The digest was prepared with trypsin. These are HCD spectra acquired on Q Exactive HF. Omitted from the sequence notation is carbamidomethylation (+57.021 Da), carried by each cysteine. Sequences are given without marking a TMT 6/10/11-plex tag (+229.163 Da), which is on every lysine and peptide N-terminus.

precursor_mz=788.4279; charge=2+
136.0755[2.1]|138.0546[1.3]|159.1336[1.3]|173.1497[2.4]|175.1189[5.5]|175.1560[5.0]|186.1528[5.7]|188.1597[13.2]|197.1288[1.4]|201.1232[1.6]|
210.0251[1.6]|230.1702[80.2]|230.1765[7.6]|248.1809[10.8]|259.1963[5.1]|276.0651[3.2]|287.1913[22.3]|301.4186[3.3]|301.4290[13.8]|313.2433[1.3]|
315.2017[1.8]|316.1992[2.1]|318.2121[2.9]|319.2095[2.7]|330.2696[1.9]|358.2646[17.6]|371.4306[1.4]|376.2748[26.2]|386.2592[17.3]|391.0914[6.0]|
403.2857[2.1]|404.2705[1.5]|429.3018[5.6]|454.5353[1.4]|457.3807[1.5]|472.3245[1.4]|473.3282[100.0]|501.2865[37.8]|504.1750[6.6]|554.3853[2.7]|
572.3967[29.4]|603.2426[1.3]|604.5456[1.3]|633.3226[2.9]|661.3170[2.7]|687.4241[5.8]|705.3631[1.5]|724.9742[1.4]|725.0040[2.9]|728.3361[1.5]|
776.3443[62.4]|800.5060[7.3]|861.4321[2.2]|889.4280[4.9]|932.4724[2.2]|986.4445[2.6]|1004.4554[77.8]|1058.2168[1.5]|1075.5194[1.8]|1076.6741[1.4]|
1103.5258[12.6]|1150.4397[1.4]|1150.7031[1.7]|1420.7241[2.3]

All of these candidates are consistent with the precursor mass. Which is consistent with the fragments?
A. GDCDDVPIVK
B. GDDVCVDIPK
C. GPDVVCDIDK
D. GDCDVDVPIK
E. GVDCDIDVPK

Candidate E. The b and y ion matches total 2 for A, 6 for B, 2 for C, 4 for D and 13 for E.

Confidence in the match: 0.99
Identified fragments: 473.3282 y2, 230.1702 cleaved tag, 1004.4554 b7, 776.3443 b5, 501.2865 b3, 572.3967 y3, 376.2748 y1, 287.1913 b1, 358.2646 a2, 386.2592 b2, 1103.5258 b8, 800.5060 y5, 504.1750 int DCDI, 391.0914 int DCD, 687.4241 y4, 259.1963 a1, 889.4280 b6, 276.0651 int DC, 633.3226 a4, 661.3170 b4, 554.3853 y3-H2O, 986.4445 b7-H2O, 861.4321 a6, 197.1288 int VP